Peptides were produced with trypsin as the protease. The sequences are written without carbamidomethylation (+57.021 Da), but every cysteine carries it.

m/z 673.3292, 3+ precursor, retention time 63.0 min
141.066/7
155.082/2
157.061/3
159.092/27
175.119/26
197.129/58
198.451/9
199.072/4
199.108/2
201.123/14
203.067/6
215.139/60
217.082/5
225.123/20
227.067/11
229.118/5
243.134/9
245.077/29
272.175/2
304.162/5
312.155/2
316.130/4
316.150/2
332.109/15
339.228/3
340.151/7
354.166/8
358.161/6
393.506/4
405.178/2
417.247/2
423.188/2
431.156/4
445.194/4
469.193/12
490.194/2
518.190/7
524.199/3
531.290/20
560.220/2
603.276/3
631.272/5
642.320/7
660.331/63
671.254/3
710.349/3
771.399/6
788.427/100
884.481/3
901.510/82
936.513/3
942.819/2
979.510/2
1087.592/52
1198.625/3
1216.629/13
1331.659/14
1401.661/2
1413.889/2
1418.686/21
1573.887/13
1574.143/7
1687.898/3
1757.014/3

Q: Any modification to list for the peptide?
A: No modifications to list.

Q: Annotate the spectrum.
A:
- y1 +R, 175.119
- y2 +E, 304.162
- y3 +L, 417.247
- y4 +N, 531.290
- y5 +E, 660.331
- y6 +K, 788.427
- y7 +L, 901.510
- y8 +W, 1087.592
- y9 +E, 1216.629
- y10 +D, 1331.659
- y11 +S, 1418.686
- b2 +EL, 243.134
- y5-H2O, 642.320
- y6-NH3, 771.399
- y7-NH3, 884.481
- y9-H2O, 1198.625
- y11-NH3, 1401.661
- b2-H2O, 225.123
- b3-H2O, 354.166
- b4-H2O, 469.193
- a2, 215.139
- internal LS, 201.123
- internal SD, 203.067
- internal ED-CO, 217.082
- internal ED-H2O, 227.067
- internal DL, 229.118
- internal ED, 245.077
- internal EW, 316.130
- internal DLS, 316.150
- internal SDE, 332.109
- internal LED-H2O, 340.151
- internal LED, 358.161
- internal DEW, 431.156
- internal EDLS, 445.194
- internal SDEW, 518.190
- Imm-W, 159.092

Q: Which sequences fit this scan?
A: ELEDLSDEWLKENLER
Reliability: 0.99

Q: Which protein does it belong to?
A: ADF-H domain-containing protein (A0A5K4FAN3), residues 124 to 139; number of other genes with the same peptide: 1.